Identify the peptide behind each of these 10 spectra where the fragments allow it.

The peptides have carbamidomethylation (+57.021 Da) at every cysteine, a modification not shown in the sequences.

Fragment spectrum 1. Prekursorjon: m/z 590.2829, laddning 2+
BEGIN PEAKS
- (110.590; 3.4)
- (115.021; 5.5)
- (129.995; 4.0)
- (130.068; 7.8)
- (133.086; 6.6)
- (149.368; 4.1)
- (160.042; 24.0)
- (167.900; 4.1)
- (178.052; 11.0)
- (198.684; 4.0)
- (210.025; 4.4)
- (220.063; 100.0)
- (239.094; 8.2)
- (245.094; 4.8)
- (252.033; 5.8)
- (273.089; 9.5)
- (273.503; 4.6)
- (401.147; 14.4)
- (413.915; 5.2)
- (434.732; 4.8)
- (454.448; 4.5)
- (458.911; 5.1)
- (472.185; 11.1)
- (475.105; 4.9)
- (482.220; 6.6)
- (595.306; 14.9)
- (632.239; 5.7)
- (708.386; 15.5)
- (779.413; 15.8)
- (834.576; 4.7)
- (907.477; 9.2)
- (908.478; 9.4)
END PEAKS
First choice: [+26.0157]-MDQAIIFCR
Assignment confidence: probable, 90%
Not ruled out: none found
Modified residues: an acetaldehyde adduct on the N-terminus | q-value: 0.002 | Protein match: ATP-dependent RNA helicase DDX1 (DDX1, Q92499)
Peaks accounted for: 130.068 [a1+], 245.094 [a2+], 273.089 [b2+], 401.147 [b3+], 472.185 [b4+], 482.220 [y3+], 595.306 [y4+], 708.386 [y5+], 779.413 [y6+], 907.477 [y7+], 908.478 [y7+ M+1]

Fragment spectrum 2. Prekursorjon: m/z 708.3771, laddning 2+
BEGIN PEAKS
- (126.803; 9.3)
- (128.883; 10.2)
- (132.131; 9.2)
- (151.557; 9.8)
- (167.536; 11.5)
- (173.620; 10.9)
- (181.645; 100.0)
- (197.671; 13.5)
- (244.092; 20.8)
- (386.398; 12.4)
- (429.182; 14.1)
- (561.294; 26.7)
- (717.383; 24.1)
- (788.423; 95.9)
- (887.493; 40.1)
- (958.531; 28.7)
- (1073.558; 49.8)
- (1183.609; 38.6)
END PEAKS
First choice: LTQDAVAK[+27.9949]ANQTK
Assignment confidence: probable, 90%
Not ruled out: none found
Modified residues: formylation on K8 | Elemental formula: C59H102N18O22 | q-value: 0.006 | Protein match: RNA transcription, translation and transport factor protein (RTRAF, Q9Y224)
Peaks accounted for: 244.092 [int QD], 561.294 [y5+], 717.383 [y6+], 788.423 [y7+], 887.493 [y8+], 958.531 [y9+], 1073.558 [y10+], 1183.609 [y11-H2O+]

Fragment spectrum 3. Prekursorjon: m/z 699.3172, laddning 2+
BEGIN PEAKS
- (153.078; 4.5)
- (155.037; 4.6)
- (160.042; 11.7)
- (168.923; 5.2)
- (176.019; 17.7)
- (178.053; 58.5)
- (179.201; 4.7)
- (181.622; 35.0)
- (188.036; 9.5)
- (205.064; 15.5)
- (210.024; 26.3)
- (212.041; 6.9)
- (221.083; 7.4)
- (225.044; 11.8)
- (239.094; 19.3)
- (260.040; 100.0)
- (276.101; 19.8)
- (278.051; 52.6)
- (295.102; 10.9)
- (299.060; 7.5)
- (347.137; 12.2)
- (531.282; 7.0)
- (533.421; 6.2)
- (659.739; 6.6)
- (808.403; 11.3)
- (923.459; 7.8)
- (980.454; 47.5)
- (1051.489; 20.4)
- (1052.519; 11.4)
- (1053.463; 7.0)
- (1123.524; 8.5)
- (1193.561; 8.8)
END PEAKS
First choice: GM[+15.9949]AAAGN[+0.9840]YAWVNR
Assignment confidence: likely, 80%
Not ruled out: none found
Peaks accounted for: 205.064 [b2+], 276.101 [b3+], 347.137 [b4+], 808.403 [y6+], 980.454 [y8+], 1051.489 [y9+], 1193.561 [y11+]

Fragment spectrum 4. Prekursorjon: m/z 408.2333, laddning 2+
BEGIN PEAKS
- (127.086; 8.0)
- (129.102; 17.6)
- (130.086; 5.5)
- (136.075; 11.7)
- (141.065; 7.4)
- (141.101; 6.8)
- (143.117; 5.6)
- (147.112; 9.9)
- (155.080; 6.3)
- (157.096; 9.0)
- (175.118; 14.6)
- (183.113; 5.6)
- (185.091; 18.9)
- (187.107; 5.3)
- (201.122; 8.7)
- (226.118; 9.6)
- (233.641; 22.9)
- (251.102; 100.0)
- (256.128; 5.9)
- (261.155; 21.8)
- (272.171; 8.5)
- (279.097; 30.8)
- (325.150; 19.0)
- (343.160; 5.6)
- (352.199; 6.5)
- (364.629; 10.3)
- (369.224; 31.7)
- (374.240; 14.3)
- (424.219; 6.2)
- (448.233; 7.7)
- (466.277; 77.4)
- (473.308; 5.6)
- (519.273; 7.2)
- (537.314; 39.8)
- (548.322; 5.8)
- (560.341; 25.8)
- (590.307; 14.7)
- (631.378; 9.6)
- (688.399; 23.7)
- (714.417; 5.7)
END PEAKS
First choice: [+26.0157]-TGASVLNK
Assignment confidence: probable, 85%
Not ruled out: none found
Modified residues: an acetaldehyde adduct on the N-terminus | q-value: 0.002 | Protein match: ATP-dependent RNA helicase DDX1 (DDX1, Q92499)
Peaks accounted for: 129.102 [y1-H2O+], 130.086 [y1-NH3+], 147.112 [y1+], 157.096 [a2+], 185.091 [b2+], 256.128 [b3+], 261.155 [y2+], 325.150 [b4-H2O+], 343.160 [b4+], 374.240 [y3+], 424.219 [b5-H2O+], 473.308 [y4+], 560.341 [y5+], 631.378 [y6+], 688.399 [y7+]

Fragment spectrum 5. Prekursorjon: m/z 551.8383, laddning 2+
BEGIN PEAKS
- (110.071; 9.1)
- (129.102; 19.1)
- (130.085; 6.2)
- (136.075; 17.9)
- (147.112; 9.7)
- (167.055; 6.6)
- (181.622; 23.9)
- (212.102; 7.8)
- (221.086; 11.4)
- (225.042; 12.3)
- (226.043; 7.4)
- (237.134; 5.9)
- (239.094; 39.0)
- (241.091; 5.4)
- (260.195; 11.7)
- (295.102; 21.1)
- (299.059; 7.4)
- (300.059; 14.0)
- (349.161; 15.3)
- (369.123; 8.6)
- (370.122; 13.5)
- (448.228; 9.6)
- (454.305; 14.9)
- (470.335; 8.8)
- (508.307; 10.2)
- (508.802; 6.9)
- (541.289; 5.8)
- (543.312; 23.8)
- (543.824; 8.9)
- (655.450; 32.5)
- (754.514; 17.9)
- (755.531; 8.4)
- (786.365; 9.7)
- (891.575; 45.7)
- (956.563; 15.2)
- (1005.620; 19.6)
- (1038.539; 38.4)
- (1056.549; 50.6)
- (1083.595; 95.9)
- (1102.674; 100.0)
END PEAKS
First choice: PNHVGKPLLK
Assignment confidence: confident, 99%
Not ruled out: none found
Modified residues: none | Elemental formula: C51H87N15O12 | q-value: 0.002 | Protein match: Protein FAM98A (FAM98A, Q8NCA5)
Peaks accounted for: 110.071 [immonium H], 129.102 [y1-H2O+], 130.085 [y1-NH3+], 147.112 [y1+], 212.102 [b2+], 260.195 [y2+], 349.161 [b3+], 448.228 [b4+], 470.335 [y4+], 655.450 [y6+], 754.514 [y7+], 891.575 [y8+], 956.563 [b9+], 1005.620 [y9+], 1102.674 [precursor+]

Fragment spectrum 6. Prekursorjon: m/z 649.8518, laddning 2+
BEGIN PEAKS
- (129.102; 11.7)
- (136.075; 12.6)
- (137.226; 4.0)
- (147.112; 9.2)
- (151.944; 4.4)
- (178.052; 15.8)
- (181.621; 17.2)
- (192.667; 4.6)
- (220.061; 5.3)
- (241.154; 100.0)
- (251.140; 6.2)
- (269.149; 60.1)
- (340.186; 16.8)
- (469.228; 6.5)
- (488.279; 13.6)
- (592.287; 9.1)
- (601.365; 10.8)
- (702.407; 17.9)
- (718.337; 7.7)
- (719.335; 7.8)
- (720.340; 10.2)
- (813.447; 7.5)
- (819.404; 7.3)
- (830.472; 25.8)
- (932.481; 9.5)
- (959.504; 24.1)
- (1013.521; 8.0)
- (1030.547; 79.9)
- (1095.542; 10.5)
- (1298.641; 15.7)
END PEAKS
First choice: [+26.0157]-ELAEQTLNNIK
Assignment confidence: probable, 85%
Not ruled out: none found
Modified residues: an acetaldehyde adduct on the N-terminus | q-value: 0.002 | Protein match: ATP-dependent RNA helicase DDX1 (DDX1, Q92499)
Peaks accounted for: 129.102 [y1-H2O+], 147.112 [y1+], 241.154 [a2+], 251.140 [b2-H2O+], 269.149 [b2+], 340.186 [b3+], 469.228 [b4+], 488.279 [y4+], 601.365 [y5+], 702.407 [y6+], 813.447 [y7-NH3+], 830.472 [y7+], 959.504 [y8+], 1013.521 [y9-NH3+], 1030.547 [y9+]

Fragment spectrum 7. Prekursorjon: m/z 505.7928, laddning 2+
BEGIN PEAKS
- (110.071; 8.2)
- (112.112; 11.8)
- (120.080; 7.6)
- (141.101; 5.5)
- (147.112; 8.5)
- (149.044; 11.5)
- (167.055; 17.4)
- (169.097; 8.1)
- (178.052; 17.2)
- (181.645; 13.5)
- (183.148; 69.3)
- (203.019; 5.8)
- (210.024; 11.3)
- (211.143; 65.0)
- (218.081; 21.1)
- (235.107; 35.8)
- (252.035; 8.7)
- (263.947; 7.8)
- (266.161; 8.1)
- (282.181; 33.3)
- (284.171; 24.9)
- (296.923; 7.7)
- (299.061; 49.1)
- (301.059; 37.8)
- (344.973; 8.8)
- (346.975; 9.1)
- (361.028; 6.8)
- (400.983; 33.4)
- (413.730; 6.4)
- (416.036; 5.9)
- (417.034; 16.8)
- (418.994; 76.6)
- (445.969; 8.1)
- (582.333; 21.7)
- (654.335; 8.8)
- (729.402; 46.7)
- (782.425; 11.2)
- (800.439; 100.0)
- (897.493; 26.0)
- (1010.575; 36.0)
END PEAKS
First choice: unidentified

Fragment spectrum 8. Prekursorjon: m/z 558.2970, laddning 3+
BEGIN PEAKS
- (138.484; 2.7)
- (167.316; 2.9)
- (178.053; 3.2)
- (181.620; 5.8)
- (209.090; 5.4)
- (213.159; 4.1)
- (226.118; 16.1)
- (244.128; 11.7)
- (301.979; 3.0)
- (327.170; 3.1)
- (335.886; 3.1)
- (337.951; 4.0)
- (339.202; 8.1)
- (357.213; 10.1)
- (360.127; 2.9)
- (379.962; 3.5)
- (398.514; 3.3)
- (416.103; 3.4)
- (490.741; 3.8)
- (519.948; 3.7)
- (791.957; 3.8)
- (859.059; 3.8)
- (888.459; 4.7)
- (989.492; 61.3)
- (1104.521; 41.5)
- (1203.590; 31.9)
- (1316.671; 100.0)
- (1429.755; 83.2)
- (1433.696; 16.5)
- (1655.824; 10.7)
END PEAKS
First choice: DKIIVN[+0.9840]DRQLACAR
Assignment confidence: likely, 80%
Not ruled out: none found
Peaks accounted for: 213.159 [int IV], 226.118 [b2-H2O+], 244.128 [b2+], 339.202 [b3-H2O+], 357.213 [b3+], 989.492 [y8+], 1104.521 [y9+], 1203.590 [y10+], 1316.671 [y11+], 1429.755 [y12+]

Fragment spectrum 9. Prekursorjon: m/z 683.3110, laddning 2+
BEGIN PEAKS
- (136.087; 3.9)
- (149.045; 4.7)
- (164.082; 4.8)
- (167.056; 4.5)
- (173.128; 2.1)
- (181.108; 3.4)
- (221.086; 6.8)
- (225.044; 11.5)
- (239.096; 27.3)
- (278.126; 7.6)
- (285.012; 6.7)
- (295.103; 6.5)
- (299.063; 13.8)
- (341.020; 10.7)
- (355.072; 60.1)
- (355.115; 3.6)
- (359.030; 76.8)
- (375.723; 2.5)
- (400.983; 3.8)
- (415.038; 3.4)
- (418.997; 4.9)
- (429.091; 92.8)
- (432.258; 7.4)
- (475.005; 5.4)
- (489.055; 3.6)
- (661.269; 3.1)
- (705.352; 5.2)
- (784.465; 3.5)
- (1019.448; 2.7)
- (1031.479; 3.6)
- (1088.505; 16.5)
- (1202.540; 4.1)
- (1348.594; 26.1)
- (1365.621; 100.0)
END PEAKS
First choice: [+26.0157]-HNGPNDASDGTVR
Assignment confidence: possible, 40%
Not ruled out: none found
Peaks accounted for: 136.087 [a1+], 164.082 [b1+], 278.126 [b2+], 432.258 [y4+], 661.269 [b6+], 705.352 [y7+], 1031.479 [y10+], 1088.505 [y11+], 1202.540 [y12+], 1365.621 [precursor+]

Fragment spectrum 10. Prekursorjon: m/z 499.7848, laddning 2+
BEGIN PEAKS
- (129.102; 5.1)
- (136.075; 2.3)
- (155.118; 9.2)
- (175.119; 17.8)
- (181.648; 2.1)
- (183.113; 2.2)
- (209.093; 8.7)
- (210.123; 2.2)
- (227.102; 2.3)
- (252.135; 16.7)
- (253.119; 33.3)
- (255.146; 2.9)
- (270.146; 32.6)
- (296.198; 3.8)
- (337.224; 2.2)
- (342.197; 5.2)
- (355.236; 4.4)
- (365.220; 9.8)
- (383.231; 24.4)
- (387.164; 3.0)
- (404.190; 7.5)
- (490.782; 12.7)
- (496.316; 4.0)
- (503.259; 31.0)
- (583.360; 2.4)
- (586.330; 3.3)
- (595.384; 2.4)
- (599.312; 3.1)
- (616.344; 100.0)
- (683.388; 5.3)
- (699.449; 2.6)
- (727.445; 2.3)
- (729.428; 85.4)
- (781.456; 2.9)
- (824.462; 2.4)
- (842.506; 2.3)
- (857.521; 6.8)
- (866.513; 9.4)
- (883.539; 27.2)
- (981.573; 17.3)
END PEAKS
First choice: [+26.0157]-DKIIVNDR
Assignment confidence: probable, 85%
Not ruled out: none found
Modified residues: an acetaldehyde adduct on the N-terminus | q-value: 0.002 | Protein match: RNA-splicing ligase RtcB homolog (RTCB, Q9Y3I0)
Peaks accounted for: 175.119 [y1+], 252.135 [y4++], 253.119 [b2-NH3+], 270.146 [b2+], 355.236 [a3+], 365.220 [y6++], 383.231 [b3+], 387.164 [y3-NH3+], 404.190 [y3+], 490.782 [precursor-H2O++], 496.316 [b4+], 503.259 [y4+], 595.384 [b5+], 599.312 [y5-NH3+], 616.344 [y5+], 729.428 [y6+], 824.462 [b7+], 857.521 [y7+]

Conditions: Species: Homo sapiens. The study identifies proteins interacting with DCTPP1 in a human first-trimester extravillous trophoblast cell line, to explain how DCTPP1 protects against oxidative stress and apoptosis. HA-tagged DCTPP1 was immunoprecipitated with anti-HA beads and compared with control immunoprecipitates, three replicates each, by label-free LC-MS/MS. The proteins had been digested by trypsin. MS/MS acquired on Orbitrap Eclipse. Fragment peaks have been charge-reduced to 1+ wherever their charge could be determined.